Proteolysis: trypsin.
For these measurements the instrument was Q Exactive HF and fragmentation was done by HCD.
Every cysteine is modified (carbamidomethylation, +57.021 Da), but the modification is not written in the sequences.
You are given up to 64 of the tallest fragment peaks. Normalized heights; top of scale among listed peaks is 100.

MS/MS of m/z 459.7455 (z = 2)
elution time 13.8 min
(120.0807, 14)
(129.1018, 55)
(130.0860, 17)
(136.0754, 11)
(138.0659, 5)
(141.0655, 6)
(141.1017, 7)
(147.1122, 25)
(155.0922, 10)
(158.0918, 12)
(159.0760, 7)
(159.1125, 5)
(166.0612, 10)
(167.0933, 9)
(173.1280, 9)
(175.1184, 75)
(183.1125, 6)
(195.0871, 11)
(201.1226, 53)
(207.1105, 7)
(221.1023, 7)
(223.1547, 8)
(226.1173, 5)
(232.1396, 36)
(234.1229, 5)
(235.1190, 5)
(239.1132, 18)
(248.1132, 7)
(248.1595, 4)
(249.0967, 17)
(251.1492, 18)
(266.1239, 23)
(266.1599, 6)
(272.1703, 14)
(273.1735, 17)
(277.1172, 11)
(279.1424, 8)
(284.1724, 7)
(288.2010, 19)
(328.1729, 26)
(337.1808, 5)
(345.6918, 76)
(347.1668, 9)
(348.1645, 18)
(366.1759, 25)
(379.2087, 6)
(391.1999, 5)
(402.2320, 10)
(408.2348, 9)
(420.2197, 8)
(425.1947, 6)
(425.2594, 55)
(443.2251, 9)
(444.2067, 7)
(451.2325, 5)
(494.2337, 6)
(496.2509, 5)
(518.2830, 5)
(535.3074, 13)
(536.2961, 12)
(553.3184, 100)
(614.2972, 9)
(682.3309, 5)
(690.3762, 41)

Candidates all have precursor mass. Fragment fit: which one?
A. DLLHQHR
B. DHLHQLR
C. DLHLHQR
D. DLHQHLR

D, namely DLHQHLR. Matches among the b and y ions: 4 for A, 5 for B, 6 for C and 9 for D.

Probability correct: 0.99
Fragment annotation: 175.1184 is y1+ | 288.2010 is y2+ | 425.2594 is y3+ | 553.3184 is y4+ | 690.3762 is y5+ | 345.6918 is y5++ | 402.2320 is y6++ | 366.1759 is b3+ | 494.2337 is b4+ | 158.0918 is y1-NH3+ | 408.2348 is y3-NH3+ | 535.3074 is y4-H2O+ | 536.2961 is y4-NH3+ | 337.1808 is y5-NH3++ | 348.1645 is b3-H2O+ | 201.1226 is a2+ | 451.2325 is prec-NH3++ | 223.1547 is LH-CO internal | 251.1492 is LH internal | 266.1239 is HQ internal | 379.2087 is LHQ internal